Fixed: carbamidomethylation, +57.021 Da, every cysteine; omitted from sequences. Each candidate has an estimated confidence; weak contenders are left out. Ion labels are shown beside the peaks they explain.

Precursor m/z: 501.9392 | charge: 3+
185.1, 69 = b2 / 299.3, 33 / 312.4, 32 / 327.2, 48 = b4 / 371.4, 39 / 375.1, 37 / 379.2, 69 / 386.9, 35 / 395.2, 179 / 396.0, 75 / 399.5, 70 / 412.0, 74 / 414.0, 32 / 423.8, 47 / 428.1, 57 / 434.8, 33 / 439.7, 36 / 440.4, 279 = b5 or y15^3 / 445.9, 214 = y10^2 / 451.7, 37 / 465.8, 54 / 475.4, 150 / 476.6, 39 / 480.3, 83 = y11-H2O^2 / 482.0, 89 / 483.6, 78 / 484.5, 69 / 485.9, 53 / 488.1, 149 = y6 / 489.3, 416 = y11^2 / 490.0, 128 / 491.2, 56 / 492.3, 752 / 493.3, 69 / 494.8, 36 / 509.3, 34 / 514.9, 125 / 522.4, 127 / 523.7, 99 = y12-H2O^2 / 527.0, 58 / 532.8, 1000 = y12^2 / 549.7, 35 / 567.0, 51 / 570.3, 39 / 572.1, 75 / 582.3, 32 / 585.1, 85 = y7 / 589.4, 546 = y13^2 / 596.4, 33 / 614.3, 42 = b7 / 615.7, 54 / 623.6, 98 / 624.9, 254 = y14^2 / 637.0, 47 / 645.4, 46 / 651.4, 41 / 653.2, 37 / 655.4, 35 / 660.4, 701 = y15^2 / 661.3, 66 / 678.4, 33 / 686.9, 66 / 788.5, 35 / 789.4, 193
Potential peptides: {"LAAALSSPAHPAGGAGR": "99%"}
PTMs: none; Molecular formula: C64H106N22O20; Calculated monoisotopic mass: 1502.7954 Da; Error: +0.3 ppm; Bonds covered: 8 of 16; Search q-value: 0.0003; Order not shown by the fragments: L1-A2, P8-H10, A12-R17

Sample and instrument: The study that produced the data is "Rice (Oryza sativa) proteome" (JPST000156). The specimen is from Oryza sativa. Conditions of this sample: material: undifferentiated cultured cells; extract: tryptic digest. Digestion of the proteins employed trypsin. Instrument for these spectra: LTQ Orbitrap. The fragment scans are low resolution (about ±0.5 m/z).